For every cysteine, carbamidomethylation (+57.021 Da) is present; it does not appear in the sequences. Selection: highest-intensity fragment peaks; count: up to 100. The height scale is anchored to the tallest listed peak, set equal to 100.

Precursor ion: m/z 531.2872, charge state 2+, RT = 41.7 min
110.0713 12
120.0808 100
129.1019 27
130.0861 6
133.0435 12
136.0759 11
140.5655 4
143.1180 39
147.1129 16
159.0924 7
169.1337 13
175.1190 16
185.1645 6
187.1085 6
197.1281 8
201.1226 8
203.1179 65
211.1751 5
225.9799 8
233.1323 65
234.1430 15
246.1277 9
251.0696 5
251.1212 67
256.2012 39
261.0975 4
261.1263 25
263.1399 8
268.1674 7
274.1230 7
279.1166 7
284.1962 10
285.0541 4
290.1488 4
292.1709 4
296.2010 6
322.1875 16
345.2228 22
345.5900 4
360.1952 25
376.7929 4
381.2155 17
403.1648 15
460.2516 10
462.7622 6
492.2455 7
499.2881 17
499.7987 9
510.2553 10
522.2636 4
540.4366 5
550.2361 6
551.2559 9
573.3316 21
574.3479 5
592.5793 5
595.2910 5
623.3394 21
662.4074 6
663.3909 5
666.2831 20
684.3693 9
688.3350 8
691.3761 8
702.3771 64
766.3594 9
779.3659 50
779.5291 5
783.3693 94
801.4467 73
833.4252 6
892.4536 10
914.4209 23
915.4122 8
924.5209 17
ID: M[Oxidation]LVELDLGR, 99%
Modified residues: oxidation on M1
Molecular formula: C45H80N12O15S
Calculated monoisotopic mass: 1060.5587 Da
Share of listed intensity explained: 27%
Cleavages seen: 6 of 8
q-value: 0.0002
Precursor neutral mass: 1060.560 Da
Order taken from the database: M1-L2, L7-G8
Peak labels:
| m/z | ion |
|---|---|
| 801.4467 | y7 |
| 233.1323 | a2 |
| 702.3771 | y6 |
| 360.1952 | b3 |
| 261.1263 | b2 |
| 345.2228 | y3 |
| 573.3316 | y5 |
| 499.2881 | precursor-64(2+) |
| 175.1190 | y1 |
| 460.2516 | y4 |
| 684.3693 | y6-18 |
| 197.1281 | b2-64 |
Probable co-eluting peptide: FMCLEFSK (2+), giving y1 147.1129, y2 234.1430, b2 279.1166, y3 381.2155, y4 510.2553, y5 623.3394, y6 783.3693

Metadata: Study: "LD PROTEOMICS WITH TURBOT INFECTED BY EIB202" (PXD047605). The origin of the sample is Scophthalmus maximus. Sample details: material: liver lipid droplets; time: 48 hours post-injection; treatment: PBS injection (control). Proteins were cut into peptides with trypsin. The mass spectrometer used was Q Exactive HF, with HCD as the fragmentation method.